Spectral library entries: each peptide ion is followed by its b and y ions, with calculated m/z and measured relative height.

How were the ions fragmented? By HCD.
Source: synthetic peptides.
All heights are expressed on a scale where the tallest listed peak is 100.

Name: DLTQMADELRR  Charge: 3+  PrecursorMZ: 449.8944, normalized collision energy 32
175.1190:23% <y1>
222.6557:8% <y3++>
229.1183:13% <b2>
287.1770:21% <y4++>
330.1660:2% <b3>
331.2201:1% <y2>
344.6905:3% <y5++>
380.2090:12% <y6++>
444.3041:3% <y3>
445.7293:39% <y7++>
509.7585:23% <y8++>
560.2824:100% <y9++>
573.3467:6% <y4>
688.3737:3% <y5>
759.4108:2% <y6>
890.4512:4% <y7>

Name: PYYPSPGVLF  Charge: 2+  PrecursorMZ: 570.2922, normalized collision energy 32
166.0863:100% <y1>
261.1234:35% <b2>
279.1703:56% <y2>
424.1867:29% <b3>
521.2394:5% <b4>
532.3130:11% <y5>
608.2715:28% <b5>
762.3457:60% <b7>
861.4141:52% <b8>
974.4982:12% <b9>

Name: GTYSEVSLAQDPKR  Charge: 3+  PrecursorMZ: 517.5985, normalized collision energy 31
159.0764:37% <b2>
175.1190:18% <y1>
200.6370:15% <y3++>
258.1505:2% <y4++>
303.2139:2% <y2>
322.1397:4% <b3>
322.1797:5% <y5++>
357.6983:30% <y6++>
400.2667:89% <y3>
409.1718:4% <b4>
414.2403:30% <y7++>
457.7563:100% <y8++>
507.2906:86% <y9++>
515.2936:29% <y4>
538.2144:2% <b5>
571.8118:43% <y10++>
615.3279:97% <y11++>
637.2828:1% <b6>
643.3522:48% <y5>
696.8595:29% <y12++>
714.3893:81% <y6>
827.4734:27% <y7>
914.5054:69% <y8>
1013.5738:13% <y9>
1142.6165:3% <y10>
1229.6484:1% <y11>

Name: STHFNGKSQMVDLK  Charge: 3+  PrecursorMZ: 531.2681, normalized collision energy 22
147.1128:8% <y1>
189.0870:4% <b2>
260.1969:61% <y2>
326.1459:5% <b3>
386.6905:2% <b7++>
410.7153:3% <y7++>
430.2065:1% <b8++>
473.2143:4% <b4>
474.2922:1% <y4>
494.2358:2% <b9++>
503.2735:3% <y9++>
559.7560:3% <b10++>
560.2950:7% <y10++>
587.2573:1% <b5>
605.3327:4% <y5>
609.2902:5% <b11++>
633.8292:15% <y11++>
644.2787:2% <b6>
666.8037:100% <b12++>
702.3586:12% <y12++>
723.3457:3% <b13++>
733.3913:1% <y6>
772.3737:3% <b7>
820.4233:4% <y7>
859.4057:1% <b8>

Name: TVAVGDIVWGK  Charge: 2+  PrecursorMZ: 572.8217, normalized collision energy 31
147.1128:2% <y1>
201.1234:69% <b2>
204.1343:9% <y2>
272.1605:44% <b3>
371.2289:2% <b4>
390.2136:49% <y3>
428.2504:4% <b5>
437.2451:1% <y8++>
489.2820:15% <y4>
543.2773:2% <b6>
602.3661:10% <y5>
656.3614:1% <b7>
717.3930:6% <y6>
774.4145:57% <y7>
873.4828:27% <y8>
944.5200:100% <y9>
1043.5884:1% <y10>

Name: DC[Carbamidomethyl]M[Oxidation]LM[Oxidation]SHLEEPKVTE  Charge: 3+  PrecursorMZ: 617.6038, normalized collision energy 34
148.0604:71% <y1>
249.1081:100% <y2>
276.0649:64% <b2>
287.1658:3% <y5++>
348.1765:7% <y3>
423.1003:25% <b3>
476.2715:6% <y4>
536.1843:4% <b4>
541.2798:12% <y9++>
573.3243:48% <y5>
584.7958:15% <y10++>
658.3135:20% <y11++>
702.3668:7% <y6>
714.8556:23% <y12++>
788.3733:10% <y13++>
831.4094:10% <y7>
944.4935:7% <y8>
1081.5524:3% <y9>
1168.5845:3% <y10>